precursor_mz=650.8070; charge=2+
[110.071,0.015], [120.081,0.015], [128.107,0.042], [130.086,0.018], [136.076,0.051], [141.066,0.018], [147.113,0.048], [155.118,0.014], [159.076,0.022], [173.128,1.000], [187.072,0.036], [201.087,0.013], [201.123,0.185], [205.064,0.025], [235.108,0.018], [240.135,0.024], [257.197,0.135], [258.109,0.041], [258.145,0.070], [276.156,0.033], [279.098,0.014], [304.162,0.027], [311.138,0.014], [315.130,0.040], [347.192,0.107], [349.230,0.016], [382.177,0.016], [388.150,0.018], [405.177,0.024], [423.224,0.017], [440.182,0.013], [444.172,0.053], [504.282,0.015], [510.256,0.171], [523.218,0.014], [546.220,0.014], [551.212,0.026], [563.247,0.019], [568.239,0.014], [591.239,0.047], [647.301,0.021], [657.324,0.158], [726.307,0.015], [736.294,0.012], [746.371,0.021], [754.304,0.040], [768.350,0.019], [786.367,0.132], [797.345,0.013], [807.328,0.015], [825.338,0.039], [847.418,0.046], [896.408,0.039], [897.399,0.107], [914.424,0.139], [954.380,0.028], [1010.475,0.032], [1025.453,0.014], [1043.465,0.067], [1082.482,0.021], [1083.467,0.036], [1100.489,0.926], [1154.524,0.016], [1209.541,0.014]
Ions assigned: y1 +K = 147.113 | y2 +E = 276.156 | y3 +A = 347.192 | y4 +Y = 510.256 | y5 +F = 657.324 | y6 +E = 786.367 | y7 +Q = 914.424 | y8 +E = 1043.465 | y9 +G = 1100.489 | b2 +TV = 201.123 | b3 +G = 258.145 | b9 = 1025.453 | y1-NH3 = 130.086 | y6-H2O = 768.350 | y7-H2O = 896.408 | y7-NH3 = 897.399 | y9-H2O = 1082.482 | y9-NH3 = 1083.467 | b3-H2O = 240.135 | a2 = 173.128 | internal-GE-CO = 159.076 | internal-GE = 187.072 | internal-AE = 201.087 | internal-YA = 235.108 | internal-EQ = 258.109 | internal-FY = 311.138 | internal-GEQ = 315.130 | internal-FYA = 382.177 | internal-QEF = 405.177 | internal-EFY = 440.182 | internal-GEQE = 444.172 | internal-QEFY = 568.239 | imm F = 120.081 | imm Y = 136.076
Interpretation: TVGEQEFYAEK [confident, 99%]
PTMs: none
Molecular formula: C58H85N13O21
Mass error: +0.9 ppm
Explained intensity: 82%
Bond coverage: 9 of 10
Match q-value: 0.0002
Cleavage: one end was not made by the enzyme
Stretches of unproven order: T1-V2

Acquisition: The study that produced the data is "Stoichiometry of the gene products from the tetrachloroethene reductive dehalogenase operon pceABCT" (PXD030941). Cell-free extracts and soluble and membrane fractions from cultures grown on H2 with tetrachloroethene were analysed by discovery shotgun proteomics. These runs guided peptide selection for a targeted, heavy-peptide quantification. The protein sample was treated with trypsin for digestion. Instrument of acquisition: Orbitrap Exploris 480.